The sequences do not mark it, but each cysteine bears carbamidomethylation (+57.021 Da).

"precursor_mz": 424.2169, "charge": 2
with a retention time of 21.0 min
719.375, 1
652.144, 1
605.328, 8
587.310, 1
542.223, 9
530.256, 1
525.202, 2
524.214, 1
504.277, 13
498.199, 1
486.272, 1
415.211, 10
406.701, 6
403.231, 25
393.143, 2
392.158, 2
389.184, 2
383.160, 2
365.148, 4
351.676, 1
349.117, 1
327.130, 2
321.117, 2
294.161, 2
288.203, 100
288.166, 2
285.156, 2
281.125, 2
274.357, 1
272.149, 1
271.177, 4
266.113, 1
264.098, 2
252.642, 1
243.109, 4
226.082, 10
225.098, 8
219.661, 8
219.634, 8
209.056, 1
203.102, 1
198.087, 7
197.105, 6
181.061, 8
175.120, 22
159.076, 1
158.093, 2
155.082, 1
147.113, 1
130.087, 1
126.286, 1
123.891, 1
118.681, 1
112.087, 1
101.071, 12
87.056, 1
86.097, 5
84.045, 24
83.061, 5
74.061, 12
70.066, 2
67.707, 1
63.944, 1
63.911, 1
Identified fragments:
y_1 +R: 175.12
y_2 +L: 288.20
y_3 +D: 403.23
y_4 +T: 504.28
y_4++: 252.64
y_5 +T: 605.33
y_6 +N: 719.38
b_2 +QN: 243.11
y_1-NH3: 158.09
y_2-NH3: 271.18
y_4-H2O: 486.27
y_5-H2O: 587.31
y_5-H2O++: 294.16
y_6-NH3++: 351.68
b_2-H2O: 225.10
b_2-NH3: 226.08
b_3-NH3: 327.13
b_5-H2O: 542.22
a_1: 101.07
prec-H2O++: 415.21
internal-TT: 203.10
imm. T: 74.06
imm. Q-NH3: 84.05
imm. L/I: 86.10
imm. N: 87.06
imm. R-NH3: 112.09
First choice: QNTTDLR
Match confidence: confident
Modified residues: none
Molecular formula: C33H58N12O14
Error: -0.4 ppm
Bond coverage: 6 of 6
Observed mass: 846.419 Da
Stretches of unproven order: none

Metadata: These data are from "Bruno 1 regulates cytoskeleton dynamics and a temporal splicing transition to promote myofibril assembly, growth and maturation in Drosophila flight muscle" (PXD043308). In terms of species, the sample is from Drosophila melanogaster. The sample: material: flight muscle. Cleavage enzyme: trypsin. Acquisition details: instrument Q Exactive HF, fragmentation HCD.